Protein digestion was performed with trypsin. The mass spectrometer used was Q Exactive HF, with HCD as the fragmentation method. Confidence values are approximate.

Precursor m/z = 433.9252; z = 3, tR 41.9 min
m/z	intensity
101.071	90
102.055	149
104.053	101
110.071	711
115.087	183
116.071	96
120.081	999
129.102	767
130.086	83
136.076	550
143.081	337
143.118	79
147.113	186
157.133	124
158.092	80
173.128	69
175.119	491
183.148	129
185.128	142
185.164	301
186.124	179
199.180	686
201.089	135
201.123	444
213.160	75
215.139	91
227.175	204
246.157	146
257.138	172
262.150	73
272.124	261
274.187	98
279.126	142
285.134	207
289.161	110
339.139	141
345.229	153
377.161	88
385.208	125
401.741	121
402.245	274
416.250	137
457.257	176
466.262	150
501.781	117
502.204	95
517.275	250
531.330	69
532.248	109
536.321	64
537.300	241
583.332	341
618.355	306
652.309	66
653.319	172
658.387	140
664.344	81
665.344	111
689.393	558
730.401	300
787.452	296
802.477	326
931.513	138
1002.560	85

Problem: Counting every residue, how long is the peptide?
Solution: Length: 12 residues.

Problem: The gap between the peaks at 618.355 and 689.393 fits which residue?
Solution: gap=71.038; residue=alanine (A); residue mass=71.037

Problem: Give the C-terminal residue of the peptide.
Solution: R (arginine).

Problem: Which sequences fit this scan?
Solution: LLAAELASDKIR
Estimated probability: 0.99

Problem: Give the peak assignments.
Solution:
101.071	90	?
102.055	149	imm. E
104.053	101	?
110.071	711	?
115.087	183	?
116.071	96	?
120.081	999	?
129.102	767	?
130.086	83	?
136.076	550	?
143.081	337	?
143.118	79	?
147.113	186	?
157.133	124	?
158.092	80	y1-NH3
173.128	69	?
175.119	491	y1
183.148	129	?
185.128	142	?
185.164	301	?
186.124	179	?
199.180	686	a2
201.089	135	?
201.123	444	?
213.160	75	?
215.139	91	?
227.175	204	b2
246.157	146	?
257.138	172	?
262.150	73	?
272.124	261	internal AAE
274.187	98	?
279.126	142	?
285.134	207	?
289.161	110	?
339.139	141	?
345.229	153	?
377.161	88	?
385.208	125	internal LAAE
401.741	121	y7++
402.245	274	?
416.250	137	?
457.257	176	y8-H2O++
466.262	150	y8++
501.781	117	y9++
502.204	95	?
517.275	250	?
531.330	69	?
532.248	109	?
536.321	64	?
537.300	241	y10++
583.332	341	?
618.355	306	y5
652.309	66	?
653.319	172	?
658.387	140	?
664.344	81	?
665.344	111	?
689.393	558	y6
730.401	300	?
787.452	296	?
802.477	326	y7
931.513	138	y8
1002.560	85	y9
Probably mixed in: SNHYMFDLNR, charge 3, m/z 432.86; its peaks: 289.161 (y2), 339.139 (b3), 402.245 (y3), 502.204 (b4), 517.275 (y4), 664.344 (y5)